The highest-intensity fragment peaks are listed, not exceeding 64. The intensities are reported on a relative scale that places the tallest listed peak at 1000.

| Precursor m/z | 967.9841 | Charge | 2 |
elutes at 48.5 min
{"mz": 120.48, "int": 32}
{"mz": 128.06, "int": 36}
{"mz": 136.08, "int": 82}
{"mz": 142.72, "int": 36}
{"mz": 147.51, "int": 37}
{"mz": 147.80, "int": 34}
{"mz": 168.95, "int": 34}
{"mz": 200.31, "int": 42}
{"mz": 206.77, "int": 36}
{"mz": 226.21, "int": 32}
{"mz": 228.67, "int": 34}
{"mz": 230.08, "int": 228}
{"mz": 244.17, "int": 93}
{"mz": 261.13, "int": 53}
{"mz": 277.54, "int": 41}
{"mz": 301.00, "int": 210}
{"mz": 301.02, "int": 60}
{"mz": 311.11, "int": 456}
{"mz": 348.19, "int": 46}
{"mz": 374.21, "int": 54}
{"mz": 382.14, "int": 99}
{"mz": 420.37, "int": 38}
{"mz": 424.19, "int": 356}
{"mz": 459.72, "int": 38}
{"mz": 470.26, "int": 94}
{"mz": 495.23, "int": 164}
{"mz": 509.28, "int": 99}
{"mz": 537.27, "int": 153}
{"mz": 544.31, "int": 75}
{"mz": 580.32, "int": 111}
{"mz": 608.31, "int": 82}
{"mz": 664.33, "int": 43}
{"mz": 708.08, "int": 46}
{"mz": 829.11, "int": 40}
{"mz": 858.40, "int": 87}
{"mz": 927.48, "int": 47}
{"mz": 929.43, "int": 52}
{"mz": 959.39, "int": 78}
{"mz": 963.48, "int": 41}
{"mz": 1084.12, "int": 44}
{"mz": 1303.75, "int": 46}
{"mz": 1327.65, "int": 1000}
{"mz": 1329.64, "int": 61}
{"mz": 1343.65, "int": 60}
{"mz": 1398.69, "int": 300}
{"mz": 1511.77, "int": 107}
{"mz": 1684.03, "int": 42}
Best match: YM[Oxidation]ILAPATMQK[Lactyl]EPEPK
Estimated probability: 40%
Measured neutral mass: 1933.954 Da
Peak assignments:
244.17	y2 +PK
470.26	y4 +PE
927.48	y7 +QK[Lactyl]E
1327.65	y11
664.33	y11(2+)
1398.69	y12 +A
1511.77	y13 +L
311.11	b2 +YM[Oxidation]
424.19	b3 +I
537.27	b4 +L
608.31	b5 +A
544.31	b5-64
509.28	a4
580.32	a5
261.13	int M[Oxidation]I
374.21	int M[Oxidation]IL
136.08	immonium Y

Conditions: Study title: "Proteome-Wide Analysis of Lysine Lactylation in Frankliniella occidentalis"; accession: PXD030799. This one is from Frankliniella sp. BIOUG14947-G11. Conditions of this sample: material: whole insect; extract: anti-lactyllysine immunoaffinity enrichment. Protein cleavage by trypsin. The instrument in this experiment was Q Exactive HF; ions were fragmented by HCD.